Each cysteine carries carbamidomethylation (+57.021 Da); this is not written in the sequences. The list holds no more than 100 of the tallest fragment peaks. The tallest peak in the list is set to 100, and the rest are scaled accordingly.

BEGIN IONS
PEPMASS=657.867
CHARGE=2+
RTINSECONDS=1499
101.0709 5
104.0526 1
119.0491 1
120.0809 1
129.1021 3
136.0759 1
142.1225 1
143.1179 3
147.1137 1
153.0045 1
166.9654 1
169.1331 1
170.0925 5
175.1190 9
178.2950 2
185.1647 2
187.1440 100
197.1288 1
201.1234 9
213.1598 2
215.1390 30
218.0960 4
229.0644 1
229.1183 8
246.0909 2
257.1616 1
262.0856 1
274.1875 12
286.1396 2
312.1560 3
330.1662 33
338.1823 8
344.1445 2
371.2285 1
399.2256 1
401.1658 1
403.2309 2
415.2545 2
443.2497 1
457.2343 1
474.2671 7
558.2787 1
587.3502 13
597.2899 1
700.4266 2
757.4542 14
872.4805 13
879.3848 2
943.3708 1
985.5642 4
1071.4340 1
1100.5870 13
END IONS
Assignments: 175.1190 [y1], 187.1440 [a2], 197.1288 [b2-H2O], 201.1234 [int LD-CO], 215.1390 [b2], 229.1183 [int LD], 257.1616 [y2-NH3], 274.1875 [y2], 286.1396 [int LDG], 312.1560 [b3-H2O], 330.1662 [b3], 344.1445 [int DLD], 399.2256 [int LDGI], 401.1658 [int DLDG], 403.2309 [y3], 415.2545 [a4], 443.2497 [b4], 457.2343 [y4-NH3], 474.2671 [y4], 558.2787 [b5], 587.3502 [y5], 597.2899 [b6-H2O], 700.4266 [y6], 757.4542 [y7], 872.4805 [y8], 985.5642 [y9], 1100.5870 [y10]
What it could be:
- TLDLDGIIAEVR [99%]
Chemical formula: C57H99N15O20
Explained intensity: 85%
Backbone bonds with an ion: 10 of 11
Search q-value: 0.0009
From protein: Keratin, type II cytoskeletal 8 (krt8.L, A0A974DRN8)
Location: 261-272
Residues whose order the peaks leave open: T1-L2

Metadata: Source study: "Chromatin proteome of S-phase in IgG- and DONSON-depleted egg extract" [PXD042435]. Origin (species): Xenopus laevis. Experimental condition: material: egg extract replicating chromatin; fraction: band 08. Protease: trypsin. Measured on Orbitrap Fusion Lumos.